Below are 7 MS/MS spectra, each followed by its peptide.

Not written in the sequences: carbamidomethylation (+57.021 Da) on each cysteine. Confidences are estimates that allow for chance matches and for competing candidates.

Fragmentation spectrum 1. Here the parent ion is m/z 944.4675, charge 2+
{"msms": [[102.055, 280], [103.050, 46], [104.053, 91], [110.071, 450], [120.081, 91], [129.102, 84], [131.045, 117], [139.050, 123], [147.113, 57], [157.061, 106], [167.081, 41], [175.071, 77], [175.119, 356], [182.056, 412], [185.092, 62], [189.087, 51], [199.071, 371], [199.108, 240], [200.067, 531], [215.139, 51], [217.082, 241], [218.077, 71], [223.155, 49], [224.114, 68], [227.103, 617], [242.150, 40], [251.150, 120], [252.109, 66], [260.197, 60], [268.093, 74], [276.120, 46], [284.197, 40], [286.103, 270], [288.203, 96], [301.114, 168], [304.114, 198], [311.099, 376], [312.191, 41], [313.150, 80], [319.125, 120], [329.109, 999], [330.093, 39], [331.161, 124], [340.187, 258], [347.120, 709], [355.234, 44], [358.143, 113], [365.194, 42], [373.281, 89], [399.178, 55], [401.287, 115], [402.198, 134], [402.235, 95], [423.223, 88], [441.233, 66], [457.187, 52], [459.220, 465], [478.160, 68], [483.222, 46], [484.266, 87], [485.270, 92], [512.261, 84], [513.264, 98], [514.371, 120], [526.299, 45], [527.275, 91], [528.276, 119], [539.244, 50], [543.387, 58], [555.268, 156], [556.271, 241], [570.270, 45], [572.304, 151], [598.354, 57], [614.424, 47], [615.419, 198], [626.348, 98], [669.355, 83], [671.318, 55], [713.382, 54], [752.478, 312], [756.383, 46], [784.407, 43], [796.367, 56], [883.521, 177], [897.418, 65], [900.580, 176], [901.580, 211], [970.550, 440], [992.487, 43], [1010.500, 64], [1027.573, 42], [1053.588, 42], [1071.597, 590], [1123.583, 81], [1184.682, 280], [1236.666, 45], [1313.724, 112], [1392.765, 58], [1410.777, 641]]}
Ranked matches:
  [Carbamyl]-SSEMPELTSMHTLLLR | confident
Mods: carbamylation on the N-terminus
Formula: C79H134N22O27S2
Bond coverage: 15 of 15
Source protein: Myeloperoxidase (MPO, P05164)
Protein positions: 406-421
Ions assigned: y1 (175.119), y2 (288.203), y3 (401.287), y4 (514.371), y5 (615.419), y6 (752.478), y7 (883.521), y8 (970.550), y9 (1071.597), y10 (1184.682), y11 (1313.724), y12 (1410.777), b1 (131.045), b2 (218.077), b3 (347.120), b4 (478.160), y9-H2O (1053.588), y12-H2O (1392.765), b2-H2O (200.067), b3-H2O (329.109), a1 (103.050), a3 (319.125), TS internal (189.087), SE-H2O internal (199.071), PE-CO internal (199.108), LT internal (215.139), SE internal (217.082), PE internal (227.103), PEL internal (340.187), EMP internal (358.143), PELT internal (441.233), TSMH internal (457.187), immonium E (102.055), immonium M (104.053), immonium H (110.071)

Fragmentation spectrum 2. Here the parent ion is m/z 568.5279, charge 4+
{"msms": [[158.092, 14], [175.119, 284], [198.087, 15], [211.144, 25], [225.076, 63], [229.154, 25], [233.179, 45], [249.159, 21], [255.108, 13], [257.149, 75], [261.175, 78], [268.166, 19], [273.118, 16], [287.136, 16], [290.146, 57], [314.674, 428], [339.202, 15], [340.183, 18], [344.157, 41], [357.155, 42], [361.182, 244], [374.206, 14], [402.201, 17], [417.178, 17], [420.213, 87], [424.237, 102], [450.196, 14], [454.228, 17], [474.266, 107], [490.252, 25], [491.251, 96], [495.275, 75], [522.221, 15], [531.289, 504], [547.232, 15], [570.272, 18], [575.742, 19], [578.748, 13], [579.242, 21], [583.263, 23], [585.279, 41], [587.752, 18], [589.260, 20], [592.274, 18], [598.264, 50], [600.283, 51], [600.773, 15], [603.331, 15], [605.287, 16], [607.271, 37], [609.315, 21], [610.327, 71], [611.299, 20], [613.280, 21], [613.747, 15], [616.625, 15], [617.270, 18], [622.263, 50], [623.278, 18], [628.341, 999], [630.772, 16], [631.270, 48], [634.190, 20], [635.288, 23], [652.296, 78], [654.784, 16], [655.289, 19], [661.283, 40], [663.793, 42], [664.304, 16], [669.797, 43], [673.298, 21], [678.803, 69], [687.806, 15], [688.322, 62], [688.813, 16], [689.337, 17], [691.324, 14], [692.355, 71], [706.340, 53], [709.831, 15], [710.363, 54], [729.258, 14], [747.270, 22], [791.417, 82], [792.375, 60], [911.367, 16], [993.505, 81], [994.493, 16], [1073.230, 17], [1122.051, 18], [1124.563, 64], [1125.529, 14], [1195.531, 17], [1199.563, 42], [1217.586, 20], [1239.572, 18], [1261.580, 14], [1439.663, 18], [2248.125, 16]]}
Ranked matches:
  [Carbamyl]-DLYANNVLSGGTTMYPGIADR | probable
Mods: carbamylation on the N-terminus
Formula: C97H151N27O34S
Bond coverage: 6 of 20
Ions assigned: y1 (175.119), y2 (290.146), y3 (361.182), y4 (474.266), y5 (531.289), y6 (628.341), y6++ (314.674), y1-NH3 (158.092), y2-NH3 (273.118), y3-NH3 (344.157), y6-H2O (610.327), b3-H2O (417.178), PGI internal (268.166), PGIA internal (339.202), PGIAD internal (454.228)

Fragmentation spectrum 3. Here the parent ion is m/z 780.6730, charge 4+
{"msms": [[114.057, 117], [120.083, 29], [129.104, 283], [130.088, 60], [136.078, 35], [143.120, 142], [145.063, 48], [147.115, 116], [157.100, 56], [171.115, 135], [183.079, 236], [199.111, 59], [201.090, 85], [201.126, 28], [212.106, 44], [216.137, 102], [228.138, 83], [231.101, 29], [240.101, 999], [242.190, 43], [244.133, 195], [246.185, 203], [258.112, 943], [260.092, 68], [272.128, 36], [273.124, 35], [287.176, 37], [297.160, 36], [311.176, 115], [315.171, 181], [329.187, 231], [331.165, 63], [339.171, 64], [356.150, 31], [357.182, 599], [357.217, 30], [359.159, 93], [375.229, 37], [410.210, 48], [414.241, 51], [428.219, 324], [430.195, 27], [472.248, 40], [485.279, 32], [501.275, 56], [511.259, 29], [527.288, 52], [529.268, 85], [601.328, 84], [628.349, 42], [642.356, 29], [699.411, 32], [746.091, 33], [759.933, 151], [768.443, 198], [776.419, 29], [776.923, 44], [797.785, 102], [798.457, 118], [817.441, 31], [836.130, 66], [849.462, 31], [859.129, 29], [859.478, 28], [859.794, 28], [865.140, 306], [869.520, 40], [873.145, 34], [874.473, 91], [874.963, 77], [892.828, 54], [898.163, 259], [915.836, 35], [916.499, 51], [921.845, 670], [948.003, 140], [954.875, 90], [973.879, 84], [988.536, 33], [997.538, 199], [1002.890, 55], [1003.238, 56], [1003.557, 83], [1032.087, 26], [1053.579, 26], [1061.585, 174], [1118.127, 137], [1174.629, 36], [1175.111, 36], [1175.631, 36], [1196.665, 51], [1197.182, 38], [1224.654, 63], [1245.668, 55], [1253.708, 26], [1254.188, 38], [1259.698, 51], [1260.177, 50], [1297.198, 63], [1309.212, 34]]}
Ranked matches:
  [Acetyl]-ASGVAVSDGVIKVFNDMKVRKSSTPEEVK | confident
Mods: acetylation on the N-terminus
Formula: C135H227N37O45S
Bond coverage: 19 of 28
Source protein: Cofilin-1 (CFL1, P23528)
Protein positions: 2-30
Ions assigned: y1 (147.115), y2 (246.185), y3 (375.229), y5 (601.328), y13++ (759.933), y14++ (817.441), y15++ (874.473), y16++ (948.003), y17++ (997.538), y18++ (1061.585), y19++ (1118.127), y21+++ (797.785), y22+++ (836.130), y23++ (1297.198), y23+++ (865.140), y24+++ (898.163), y25+++ (921.845), y27+++ (973.879), y28+++ (1002.890), b1 (114.057), b2 (201.090), b3 (258.112), b4 (357.182), b5 (428.219), b6 (527.288), b24++ (1260.177), y1-H2O (129.104), y1-NH3 (130.088), y3-H2O (357.217), y17-H2O++ (988.536), b2-H2O (183.079), b3-H2O (240.101), b4-H2O (339.171), b5-H2O (410.210), a4 (329.187), precursor-NH3++++ (776.419), VA-CO internal (143.120), SG internal (145.063), GV internal (157.100), VA internal (171.115), TP internal (199.111), KS internal (216.137), GVA internal (228.138), IK internal (242.190), SGV internal (244.133), SDG internal (260.092), DGV internal (272.128), SGVA internal (315.171), PEE internal (356.150), VSDG internal (359.159), immonium F (120.083)

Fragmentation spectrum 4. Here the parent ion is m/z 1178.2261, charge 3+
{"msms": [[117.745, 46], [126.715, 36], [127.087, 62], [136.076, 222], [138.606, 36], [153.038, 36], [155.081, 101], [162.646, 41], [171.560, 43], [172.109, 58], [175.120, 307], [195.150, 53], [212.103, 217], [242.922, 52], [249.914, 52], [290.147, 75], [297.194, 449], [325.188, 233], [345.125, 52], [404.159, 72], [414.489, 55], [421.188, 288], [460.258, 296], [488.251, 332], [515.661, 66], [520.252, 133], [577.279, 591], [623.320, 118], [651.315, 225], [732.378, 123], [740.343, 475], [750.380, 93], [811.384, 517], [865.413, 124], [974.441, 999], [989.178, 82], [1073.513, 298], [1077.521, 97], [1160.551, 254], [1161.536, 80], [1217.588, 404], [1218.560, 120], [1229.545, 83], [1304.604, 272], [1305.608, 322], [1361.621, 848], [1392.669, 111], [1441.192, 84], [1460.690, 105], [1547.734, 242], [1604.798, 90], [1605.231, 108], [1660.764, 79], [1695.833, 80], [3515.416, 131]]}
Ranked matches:
  GPGLYYVDSEGNRISGATFSVGSGSVYAYGVMDR isolated at M+1 | probable
Mods: none
Formula: C155H231N41O52S
Bond coverage: 21 of 33
Source protein: Proteasome subunit beta type-5 (PSMB5, P28074)
Protein positions: 167-200
Ions assigned: y1 (175.120), y2 (290.147), y3 (421.188), y4 (520.252), y5 (577.279), y6 (740.343), y7 (811.384), y8 (974.441), y9 (1073.513), y10 (1160.551), y12 (1304.604), y13 (1361.621), y14 (1460.690), y15 (1547.734), y28++ (1441.192), y31++ (1660.764), b2 (155.081), b3 (212.103), b4 (325.188), b5 (488.251), b6 (651.315), b7 (750.380), b8 (865.413), y3-NH3 (404.159), y24-NH3++ (1217.588), b7-H2O (732.378), b21-NH3++ (1077.521), a2 (127.087), a4 (297.194), a5 (460.258), a6 (623.320), immonium Y (136.076), y12 isotope (1305.608)

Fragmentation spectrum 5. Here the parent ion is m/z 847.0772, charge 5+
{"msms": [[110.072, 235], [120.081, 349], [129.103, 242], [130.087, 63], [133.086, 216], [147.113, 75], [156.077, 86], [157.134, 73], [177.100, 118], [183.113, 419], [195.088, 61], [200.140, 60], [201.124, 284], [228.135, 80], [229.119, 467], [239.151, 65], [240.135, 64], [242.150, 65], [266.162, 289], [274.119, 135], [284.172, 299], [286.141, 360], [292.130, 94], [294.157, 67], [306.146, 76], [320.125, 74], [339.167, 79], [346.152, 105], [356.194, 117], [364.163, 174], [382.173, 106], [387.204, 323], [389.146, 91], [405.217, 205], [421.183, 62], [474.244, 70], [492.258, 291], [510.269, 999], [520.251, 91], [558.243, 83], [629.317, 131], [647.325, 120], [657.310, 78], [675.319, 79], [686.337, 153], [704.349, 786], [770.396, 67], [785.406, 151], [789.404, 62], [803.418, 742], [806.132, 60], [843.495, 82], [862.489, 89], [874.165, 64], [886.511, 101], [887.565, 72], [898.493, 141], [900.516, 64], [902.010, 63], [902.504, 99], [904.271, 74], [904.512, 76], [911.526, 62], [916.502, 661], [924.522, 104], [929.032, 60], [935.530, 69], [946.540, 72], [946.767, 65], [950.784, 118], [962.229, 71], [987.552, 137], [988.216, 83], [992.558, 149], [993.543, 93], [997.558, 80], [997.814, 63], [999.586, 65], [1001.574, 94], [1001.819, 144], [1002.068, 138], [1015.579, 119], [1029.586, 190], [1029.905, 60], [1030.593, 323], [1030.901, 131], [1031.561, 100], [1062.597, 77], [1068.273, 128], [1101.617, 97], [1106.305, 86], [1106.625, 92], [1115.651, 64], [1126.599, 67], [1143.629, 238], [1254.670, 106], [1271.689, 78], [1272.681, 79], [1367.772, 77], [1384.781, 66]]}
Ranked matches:
  LDGFSVLMRAMQQQVQKLKVKSAFLLQNLLVGHPEHK | probable
Mods: none
Formula: C191H316N54O50S2
Bond coverage: 15 of 36
Source protein: Hsp70-binding protein 1 (HSPBP1, Q9NZL4)
Protein positions: 229-265
Ions assigned: y1 (147.113), y2 (284.172), y4 (510.269), y5 (647.325), y6 (704.349), y7 (803.418), y8 (916.502), y9 (1029.586), y10 (1143.629), y11 (1271.689), y12 (1384.781), y16++ (902.010), y18++ (1015.579), b2 (229.119), b3 (286.141), b26+++ (987.552), y1-H2O (129.103), y1-NH3 (130.087), y2-H2O (266.162), y4-H2O (492.258), y5-H2O (629.317), y6-H2O (686.337), y7-H2O (785.406), y8-H2O (898.493), y10-NH3 (1126.599), y11-NH3 (1254.670), a2 (201.124), GH internal (195.088), QV-CO internal (200.140), QV internal (228.135), LQ internal (242.150), GFS-H2O internal (274.119), GFS internal (292.130), VGH internal (294.157), SAF internal (306.146), DGF internal (320.125), HPE-H2O internal (346.152), QQV internal (356.194), HPE internal (364.163), GHPE internal (421.183), immonium H (110.072), immonium F (120.081), y16++ isotope (902.504)

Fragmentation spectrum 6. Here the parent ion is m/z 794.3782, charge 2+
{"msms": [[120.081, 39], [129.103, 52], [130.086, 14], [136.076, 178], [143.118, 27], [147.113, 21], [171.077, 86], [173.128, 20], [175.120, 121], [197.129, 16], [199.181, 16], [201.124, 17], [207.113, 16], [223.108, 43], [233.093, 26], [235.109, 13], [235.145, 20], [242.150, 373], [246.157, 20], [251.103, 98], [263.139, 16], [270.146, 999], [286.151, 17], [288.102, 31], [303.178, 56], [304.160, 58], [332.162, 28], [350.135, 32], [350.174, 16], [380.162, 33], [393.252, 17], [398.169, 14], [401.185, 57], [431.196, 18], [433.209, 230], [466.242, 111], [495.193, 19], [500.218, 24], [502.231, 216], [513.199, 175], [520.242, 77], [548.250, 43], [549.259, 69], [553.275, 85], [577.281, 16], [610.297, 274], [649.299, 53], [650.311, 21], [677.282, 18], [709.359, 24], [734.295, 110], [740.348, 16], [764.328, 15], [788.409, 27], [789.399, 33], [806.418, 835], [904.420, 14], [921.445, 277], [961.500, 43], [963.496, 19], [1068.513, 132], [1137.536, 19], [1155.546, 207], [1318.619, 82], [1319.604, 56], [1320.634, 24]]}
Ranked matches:
  [Acetyl]-GAVYSFDPVGSYQR | confident
Mods: acetylation on the N-terminus
Formula: C72H102N18O23
Bond coverage: 12 of 13
Source protein: Proteasome subunit beta type-1 (PSMB1, P20618)
Protein positions: 147-160
Ions assigned: y1 (175.120), y2 (303.178), y3 (466.242), y4 (553.275), y5 (610.297), y6 (709.359), y7 (806.418), y8 (921.445), y9 (1068.513), y10 (1155.546), y11 (1318.619), b2 (171.077), b3 (270.146), b4 (433.209), b5 (520.242), y2-NH3 (286.151), y7-H2O (788.409), y7-NH3 (789.399), y8-NH3 (904.420), y10-H2O (1137.536), b5-H2O (502.231), b6-H2O (649.299), b7-H2O (764.328), a3 (242.150), PV internal (197.129), SF-CO internal (207.113), YS-CO internal (223.108), YS-H2O internal (233.093), SF internal (235.109), VY-CO internal (235.145), YS internal (251.103), VY internal (263.139), VYS-H2O internal (332.162), SFD internal (350.135), VYS internal (350.174), YSF-H2O internal (380.162), YSF internal (398.169), YSFD internal (513.199), immonium F (120.081), immonium Y (136.076)

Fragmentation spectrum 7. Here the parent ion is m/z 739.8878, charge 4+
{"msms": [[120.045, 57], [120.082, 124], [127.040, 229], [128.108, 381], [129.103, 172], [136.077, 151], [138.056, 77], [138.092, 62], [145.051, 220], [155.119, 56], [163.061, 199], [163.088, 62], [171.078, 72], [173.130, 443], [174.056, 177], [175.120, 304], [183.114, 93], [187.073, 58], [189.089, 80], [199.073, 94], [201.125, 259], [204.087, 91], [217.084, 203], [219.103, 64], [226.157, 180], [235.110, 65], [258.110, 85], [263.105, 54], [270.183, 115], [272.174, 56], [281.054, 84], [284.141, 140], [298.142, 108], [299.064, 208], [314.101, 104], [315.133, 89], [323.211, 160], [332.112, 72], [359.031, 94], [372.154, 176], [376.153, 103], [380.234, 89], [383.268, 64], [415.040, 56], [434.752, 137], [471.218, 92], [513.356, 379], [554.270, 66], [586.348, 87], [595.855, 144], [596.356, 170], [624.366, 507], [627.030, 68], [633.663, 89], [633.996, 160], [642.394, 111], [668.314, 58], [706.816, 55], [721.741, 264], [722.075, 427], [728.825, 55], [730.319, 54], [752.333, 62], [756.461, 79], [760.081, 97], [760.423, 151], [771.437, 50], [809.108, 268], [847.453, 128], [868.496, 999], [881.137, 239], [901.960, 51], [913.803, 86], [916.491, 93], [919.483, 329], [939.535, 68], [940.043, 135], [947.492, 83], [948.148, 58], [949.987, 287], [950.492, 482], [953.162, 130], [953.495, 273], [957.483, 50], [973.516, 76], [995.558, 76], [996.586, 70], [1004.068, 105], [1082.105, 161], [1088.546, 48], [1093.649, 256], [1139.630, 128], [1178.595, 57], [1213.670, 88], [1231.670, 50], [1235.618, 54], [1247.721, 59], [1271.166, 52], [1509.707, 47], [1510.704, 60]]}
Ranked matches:
  VTDTDFDGVEVRVFEGPPKPEEPLKR | confident
Mods: none
Formula: C132H206N34O43
Bond coverage: 18 of 25
Source protein: Neutral cholesterol ester hydrolase 1 (NCEH1, Q6PIU2)
Protein positions: 82-107
Ions assigned: y1 (175.120), y4 (513.356), y5 (642.394), y6 (771.437), y7 (868.496), y7++ (434.752), y8 (996.586), y9 (1093.649), y10++ (595.855), y11 (1247.721), y11++ (624.366), y16++ (939.535), y17++ (1004.068), y19++ (1082.105), y19+++ (721.741), y20++ (1139.630), y20+++ (760.081), y21+++ (809.108), y22+++ (847.453), y23+++ (881.137), y24+++ (919.483), y25+++ (953.162), b2 (201.125), y17-NH3++ (995.558), b2-H2O (183.114), b3-H2O (298.142), a2 (173.130), EG internal (187.073), TD-CO internal (189.089), TD-H2O internal (199.073), TD internal (217.084), PK internal (226.157), DF-CO internal (235.110), DF internal (263.105), DTD-H2O internal (314.101), PPK internal (323.211), DTD internal (332.112), GPPK internal (380.234), immonium F (120.082), y10++ isotope (596.356), y19+++ isotope (722.075), y16++ isotope (940.043), y25+++ isotope (953.495)

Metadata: Sample from Homo sapiens. Protease for the digest: trypsin. The peptide ions were fragmented by HCD.